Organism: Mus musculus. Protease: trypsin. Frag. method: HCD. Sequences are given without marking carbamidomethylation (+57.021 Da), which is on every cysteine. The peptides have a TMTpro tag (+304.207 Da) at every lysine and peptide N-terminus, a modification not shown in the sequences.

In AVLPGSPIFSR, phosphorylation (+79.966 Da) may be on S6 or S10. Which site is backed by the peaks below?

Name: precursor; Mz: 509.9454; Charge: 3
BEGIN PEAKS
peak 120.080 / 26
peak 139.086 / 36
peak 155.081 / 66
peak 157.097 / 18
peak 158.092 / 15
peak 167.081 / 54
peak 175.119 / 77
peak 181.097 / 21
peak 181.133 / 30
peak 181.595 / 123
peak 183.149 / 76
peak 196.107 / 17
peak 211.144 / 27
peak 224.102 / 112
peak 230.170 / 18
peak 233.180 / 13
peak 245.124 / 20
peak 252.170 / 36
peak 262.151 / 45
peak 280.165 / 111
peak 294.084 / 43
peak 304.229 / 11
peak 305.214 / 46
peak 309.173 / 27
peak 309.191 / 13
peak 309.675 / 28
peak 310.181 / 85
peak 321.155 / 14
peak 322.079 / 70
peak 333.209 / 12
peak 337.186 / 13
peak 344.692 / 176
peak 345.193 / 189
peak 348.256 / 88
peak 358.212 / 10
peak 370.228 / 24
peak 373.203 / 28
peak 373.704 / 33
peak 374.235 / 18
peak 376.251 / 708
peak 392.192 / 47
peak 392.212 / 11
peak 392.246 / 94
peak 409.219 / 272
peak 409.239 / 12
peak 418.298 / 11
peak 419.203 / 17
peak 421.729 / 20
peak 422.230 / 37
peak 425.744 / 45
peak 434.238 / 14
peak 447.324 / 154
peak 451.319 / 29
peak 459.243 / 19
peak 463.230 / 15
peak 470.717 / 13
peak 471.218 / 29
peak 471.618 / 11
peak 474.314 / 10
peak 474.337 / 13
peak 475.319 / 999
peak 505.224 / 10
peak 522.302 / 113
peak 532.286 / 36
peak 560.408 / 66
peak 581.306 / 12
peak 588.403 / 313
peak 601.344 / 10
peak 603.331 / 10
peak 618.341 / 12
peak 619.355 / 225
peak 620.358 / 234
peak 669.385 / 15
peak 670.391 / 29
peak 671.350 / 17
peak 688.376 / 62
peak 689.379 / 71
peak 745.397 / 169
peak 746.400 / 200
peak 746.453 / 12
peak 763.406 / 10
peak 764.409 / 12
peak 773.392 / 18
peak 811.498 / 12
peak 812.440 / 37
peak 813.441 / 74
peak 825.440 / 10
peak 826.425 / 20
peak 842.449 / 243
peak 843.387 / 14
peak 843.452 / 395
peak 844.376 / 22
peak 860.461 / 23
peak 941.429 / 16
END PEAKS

Result: site S6, AVLPGS[Phospho]PIFSR. Supporting ion data: y3 at 409.219, y4 at 522.302 and y5 at 619.355. Fit: S6, not S10.

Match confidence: 0.99
Peak identities: immonium F (120.08), int(PG) (155.08), y1-NH3 (158.09), y1 (175.12), int(LP-CO) (183.15), y3-H2O++ (196.11), int(LP) (211.14), y2-NH3 (245.12), y2 (262.15), tag ion (305.21), y5++ (310.18), int(PGS[Phospho]) (322.08), y6-H3PO4++ (344.69), a1 (348.26), int(PIF) (358.21), y7-H3PO4++ (373.20), b1 (376.25), y3-NH3 (392.19), y3 (409.22), y8-H3PO4++ (421.73), a2 (447.32), y8++ (470.72), b2 (475.32), y4 (522.30), a3 (560.41), b3 (588.40), y5-H2O (601.34), y5 (619.36), y6-H3PO4 (688.38), y7-H3PO4 (745.40), b6-H3PO4 (811.50), y8-H3PO4 (842.45)